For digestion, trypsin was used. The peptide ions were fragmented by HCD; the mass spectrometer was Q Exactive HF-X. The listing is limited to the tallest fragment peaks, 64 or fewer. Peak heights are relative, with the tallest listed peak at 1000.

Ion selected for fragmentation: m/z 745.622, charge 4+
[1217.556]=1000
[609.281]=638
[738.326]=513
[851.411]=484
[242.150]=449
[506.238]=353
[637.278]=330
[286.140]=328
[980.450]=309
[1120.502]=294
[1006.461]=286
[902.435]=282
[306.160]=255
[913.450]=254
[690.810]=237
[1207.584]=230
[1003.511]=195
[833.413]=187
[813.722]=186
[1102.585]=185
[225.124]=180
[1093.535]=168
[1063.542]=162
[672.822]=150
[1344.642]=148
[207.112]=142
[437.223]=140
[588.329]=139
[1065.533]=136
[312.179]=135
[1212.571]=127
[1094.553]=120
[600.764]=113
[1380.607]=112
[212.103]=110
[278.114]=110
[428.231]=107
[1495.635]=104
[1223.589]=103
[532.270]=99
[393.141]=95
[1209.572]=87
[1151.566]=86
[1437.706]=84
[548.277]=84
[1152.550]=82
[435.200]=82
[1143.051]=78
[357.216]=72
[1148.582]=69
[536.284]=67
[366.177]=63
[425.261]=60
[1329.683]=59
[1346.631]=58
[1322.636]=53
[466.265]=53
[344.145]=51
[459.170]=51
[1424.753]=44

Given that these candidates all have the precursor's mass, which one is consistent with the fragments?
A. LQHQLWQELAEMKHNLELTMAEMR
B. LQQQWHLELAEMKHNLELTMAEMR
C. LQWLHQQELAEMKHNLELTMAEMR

Candidate C: LQWLHQQELAEMKHNLELTMAEMR.

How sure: 99%
Fragment ions: 306.16 y2 | 435.20 y3 | 506.24 y4 | 637.28 y5 | 738.33 y6 | 851.41 y7 | 980.45 y8 | 1093.54 y9 | 1207.58 y10 | 1344.64 y11 | 672.82 y11++ | 902.44 y15++ | 1151.57 y19++ | 813.72 y20+++ | 913.45 y22+++ | 242.15 b2 | 428.23 b3 | 1063.54 b8 | 532.27 b8++ | 833.41 y7-H2O | 1143.05 y19-NH3++ | 225.12 b2-NH3